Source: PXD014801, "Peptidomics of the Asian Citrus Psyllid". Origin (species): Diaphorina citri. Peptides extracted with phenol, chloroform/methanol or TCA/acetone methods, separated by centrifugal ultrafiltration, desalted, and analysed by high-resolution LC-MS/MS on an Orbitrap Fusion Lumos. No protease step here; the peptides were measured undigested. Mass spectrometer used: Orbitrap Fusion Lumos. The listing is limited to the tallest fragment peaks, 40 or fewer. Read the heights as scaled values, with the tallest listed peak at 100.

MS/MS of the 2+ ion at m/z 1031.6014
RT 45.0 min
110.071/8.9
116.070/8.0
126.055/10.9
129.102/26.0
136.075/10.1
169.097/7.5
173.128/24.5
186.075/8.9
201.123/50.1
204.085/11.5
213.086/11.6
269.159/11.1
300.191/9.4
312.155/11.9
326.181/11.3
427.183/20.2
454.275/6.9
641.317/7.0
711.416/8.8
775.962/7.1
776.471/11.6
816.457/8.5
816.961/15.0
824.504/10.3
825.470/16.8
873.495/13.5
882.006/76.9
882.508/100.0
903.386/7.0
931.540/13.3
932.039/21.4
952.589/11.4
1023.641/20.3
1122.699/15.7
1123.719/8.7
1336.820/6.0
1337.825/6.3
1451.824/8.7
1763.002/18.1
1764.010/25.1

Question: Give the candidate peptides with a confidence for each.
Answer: SIVPDVDTLVAKLKEKGHI (prob. 0.99)

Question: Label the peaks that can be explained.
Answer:
imm H 110.071
a2 173.128
b2 201.123
PD internal 213.086
y2 269.159
b3 300.191
VPD internal 312.155
y3 326.181
PDVD internal 427.183
y4 454.275
PDVDTL internal 641.317
y6 711.416
y14++ 775.962
y7 824.504
y16-NH3++ 873.495
y16++ 882.006
y16++ M+1 882.508
y17++ 931.540
y17++ M+1 932.039
y8 952.589
y9 1023.641
y10 1122.699
y12 1336.820
y12 M+1 1337.825
y16 1763.002
y16 M+1 1764.010